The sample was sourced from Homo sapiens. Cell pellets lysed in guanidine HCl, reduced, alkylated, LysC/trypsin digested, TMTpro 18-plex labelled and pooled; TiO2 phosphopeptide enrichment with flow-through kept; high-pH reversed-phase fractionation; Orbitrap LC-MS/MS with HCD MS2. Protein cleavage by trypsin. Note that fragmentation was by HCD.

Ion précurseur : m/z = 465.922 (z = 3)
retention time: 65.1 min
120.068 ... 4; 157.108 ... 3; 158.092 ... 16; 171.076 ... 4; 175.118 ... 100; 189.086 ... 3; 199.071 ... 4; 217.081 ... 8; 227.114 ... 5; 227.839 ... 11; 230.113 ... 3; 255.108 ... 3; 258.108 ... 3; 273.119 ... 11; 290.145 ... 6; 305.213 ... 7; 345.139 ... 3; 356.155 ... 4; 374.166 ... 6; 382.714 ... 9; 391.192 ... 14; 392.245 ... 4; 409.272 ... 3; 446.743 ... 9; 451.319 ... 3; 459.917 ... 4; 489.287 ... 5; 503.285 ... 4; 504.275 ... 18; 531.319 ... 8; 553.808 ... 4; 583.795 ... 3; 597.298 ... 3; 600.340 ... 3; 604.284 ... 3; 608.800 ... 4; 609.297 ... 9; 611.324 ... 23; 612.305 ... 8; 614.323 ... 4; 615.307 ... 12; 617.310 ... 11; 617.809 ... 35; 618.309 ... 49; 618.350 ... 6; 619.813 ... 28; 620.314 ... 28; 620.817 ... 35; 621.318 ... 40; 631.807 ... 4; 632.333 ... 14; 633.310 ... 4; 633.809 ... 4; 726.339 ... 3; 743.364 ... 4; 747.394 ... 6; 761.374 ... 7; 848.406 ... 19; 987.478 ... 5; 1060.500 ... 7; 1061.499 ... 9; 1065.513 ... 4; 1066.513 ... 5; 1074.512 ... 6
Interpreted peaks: y1 175.118, b8²⁺ 611.324, y7 848.406, y4 504.275, y1-NH3 158.092, y5 632.333, y3 391.192, y5-NH3 615.307, y2-NH3 273.119, b4²⁺ 382.714, b5²⁺ 446.743, b2-NH3 531.319, internal-SE 217.081, y6 761.374, whole tag 305.213, y2 290.145, b4-NH3 747.394, b3-NH3 618.350, y3-NH3 374.166, y8-NH3 987.478, b7²⁺ 553.808, precursor-H2O³⁺ 459.917, b6²⁺ 503.285, b1 392.245, y5-H2O 614.323, internal-SE-H2O 199.071, y6-H2O 743.364, internal-SE-CO 189.086, y1-H2O 157.108, internal-EQ-CO 230.113, internal-SEQ 345.139, internal-EQ 258.108
Shortlist:
* [TMTpro]-SRSEQLTDR [99%]
Elemental formula: C50[13C]7H99N17[15N]2O21; Matched intensity: 50%; Backbone bonds with an ion: 8 of 8; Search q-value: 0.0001; Organism: Homo sapiens; Measured neutral mass: 1394.744 Da